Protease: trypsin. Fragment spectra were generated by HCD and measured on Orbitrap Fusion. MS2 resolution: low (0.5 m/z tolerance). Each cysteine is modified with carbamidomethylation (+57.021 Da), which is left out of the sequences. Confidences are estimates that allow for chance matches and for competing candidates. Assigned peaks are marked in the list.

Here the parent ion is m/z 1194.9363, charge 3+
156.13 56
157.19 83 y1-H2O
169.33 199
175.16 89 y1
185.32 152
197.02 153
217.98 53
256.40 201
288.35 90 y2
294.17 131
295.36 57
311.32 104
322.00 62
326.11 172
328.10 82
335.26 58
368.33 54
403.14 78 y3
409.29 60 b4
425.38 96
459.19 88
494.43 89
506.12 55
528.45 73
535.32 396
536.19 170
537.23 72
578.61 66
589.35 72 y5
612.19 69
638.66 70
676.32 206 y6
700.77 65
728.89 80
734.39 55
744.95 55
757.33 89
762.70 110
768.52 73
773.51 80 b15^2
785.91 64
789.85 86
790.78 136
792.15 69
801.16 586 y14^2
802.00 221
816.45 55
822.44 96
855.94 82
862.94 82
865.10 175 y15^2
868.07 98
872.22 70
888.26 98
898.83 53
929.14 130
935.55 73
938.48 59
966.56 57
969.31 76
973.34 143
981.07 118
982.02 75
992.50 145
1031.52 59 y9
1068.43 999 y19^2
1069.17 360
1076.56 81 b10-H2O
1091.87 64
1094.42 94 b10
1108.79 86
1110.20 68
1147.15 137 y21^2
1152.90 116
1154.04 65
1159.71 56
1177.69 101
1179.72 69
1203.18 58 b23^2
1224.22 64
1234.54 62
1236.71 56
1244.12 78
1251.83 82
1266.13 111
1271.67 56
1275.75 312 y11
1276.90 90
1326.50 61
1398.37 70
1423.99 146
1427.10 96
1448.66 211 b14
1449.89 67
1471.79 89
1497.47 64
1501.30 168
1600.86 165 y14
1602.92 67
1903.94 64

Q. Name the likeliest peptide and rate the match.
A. LSAHFSACGYVPASPPVLQPVEPFLELSGEDIR (99%)

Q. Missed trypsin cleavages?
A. No site was missed.